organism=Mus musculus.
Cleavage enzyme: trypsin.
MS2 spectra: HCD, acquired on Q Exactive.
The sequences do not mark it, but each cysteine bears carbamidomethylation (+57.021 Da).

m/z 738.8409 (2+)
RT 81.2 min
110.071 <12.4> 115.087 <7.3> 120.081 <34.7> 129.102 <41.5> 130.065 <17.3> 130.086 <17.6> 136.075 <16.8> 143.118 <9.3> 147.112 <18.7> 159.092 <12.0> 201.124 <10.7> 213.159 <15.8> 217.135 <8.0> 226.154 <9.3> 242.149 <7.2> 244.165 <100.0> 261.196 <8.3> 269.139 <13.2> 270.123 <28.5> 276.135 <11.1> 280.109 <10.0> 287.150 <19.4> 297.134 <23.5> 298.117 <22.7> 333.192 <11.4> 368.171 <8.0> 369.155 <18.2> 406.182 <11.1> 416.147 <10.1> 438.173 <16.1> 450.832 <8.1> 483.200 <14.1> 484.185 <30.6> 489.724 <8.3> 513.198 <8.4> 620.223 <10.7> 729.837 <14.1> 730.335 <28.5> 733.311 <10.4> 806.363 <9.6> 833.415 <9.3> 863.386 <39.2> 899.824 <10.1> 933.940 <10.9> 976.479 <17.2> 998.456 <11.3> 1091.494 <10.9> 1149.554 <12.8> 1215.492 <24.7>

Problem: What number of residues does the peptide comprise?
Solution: Peptide length = 13 residues.

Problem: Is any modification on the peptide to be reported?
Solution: No, none to report.

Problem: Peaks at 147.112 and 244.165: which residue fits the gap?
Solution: For a gap of 97.053, the match is proline (P), with residue mass 97.053.

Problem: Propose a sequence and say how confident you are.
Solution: QWADIGFQGDDPK
Est. probability: 0.99

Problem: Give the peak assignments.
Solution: imm. F at 120.081 | y(1)-H2O at 129.102 | y(1)-NH3 at 130.086 | y(1) at 147.112 | imm. W at 159.092 | y(2)-H2O at 226.154 | y(2) at 244.165 | internal FQ at 276.135 | a(2) at 287.150 | b(2)-H2O at 297.134 | b(2)-NH3 at 298.117 | b(3)-H2O at 368.171 | b(3)-NH3 at 369.155 | b(4)-H2O at 483.200 | b(4)-NH3 at 484.185 | p-H2O^2 at 729.837 | p-NH3^2 at 730.335 | y(7) at 806.363 | y(8) at 863.386 | y(9) at 976.479 | y(10) at 1091.494 | b(11)-H2O at 1215.492

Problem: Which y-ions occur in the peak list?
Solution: y1, y2, y7, y8, y9 and y10.

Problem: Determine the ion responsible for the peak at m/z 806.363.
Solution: m/z 806.363 is identified as y(7), representing the last 7 residues (FQGDDPK), charge 1+.

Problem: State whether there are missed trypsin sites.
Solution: Missed cleavages: none.

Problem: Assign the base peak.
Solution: m/z 244.165 is assigned as y(2), that is, the last 2 residues (PK), charge 1+.